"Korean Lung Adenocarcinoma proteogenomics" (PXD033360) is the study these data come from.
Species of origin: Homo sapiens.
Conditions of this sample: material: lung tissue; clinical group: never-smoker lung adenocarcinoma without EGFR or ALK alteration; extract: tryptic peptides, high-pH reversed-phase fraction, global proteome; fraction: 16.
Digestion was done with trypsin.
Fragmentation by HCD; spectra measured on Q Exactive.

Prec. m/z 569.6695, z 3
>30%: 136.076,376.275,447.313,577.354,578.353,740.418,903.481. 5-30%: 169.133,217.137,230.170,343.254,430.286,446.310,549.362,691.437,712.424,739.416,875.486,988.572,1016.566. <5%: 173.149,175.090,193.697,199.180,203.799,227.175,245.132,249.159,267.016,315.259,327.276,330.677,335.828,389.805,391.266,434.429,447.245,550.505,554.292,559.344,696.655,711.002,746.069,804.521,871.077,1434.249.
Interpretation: [+229.1629]-LSFYYLIMAK[+229.1629], almost certain, 99%
Intensity explained: 93%
Bond coverage: 9 of 9
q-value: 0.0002
Protein: Alpha-2-macroglobulin (A2M, P01023)
Residues: 493-502
Taxon: Homo sapiens
Observed mass: 1705.987 Da
Ions assigned:
740.418  b4
447.313  y2
578.353  y3
903.481  b5
136.076  immonium Y
577.354  b3
376.275  y1
230.170  cleaved tag
712.424  a4
1016.566  b6
875.486  a5
430.286  b2
691.437  y4
549.362  a3
343.254  b1
217.137  IM-CO internal
988.572  a6
804.521  y5
559.344  b3-H2O
315.259  a1
199.180  LI-CO internal
245.132  IM internal
227.175  LI internal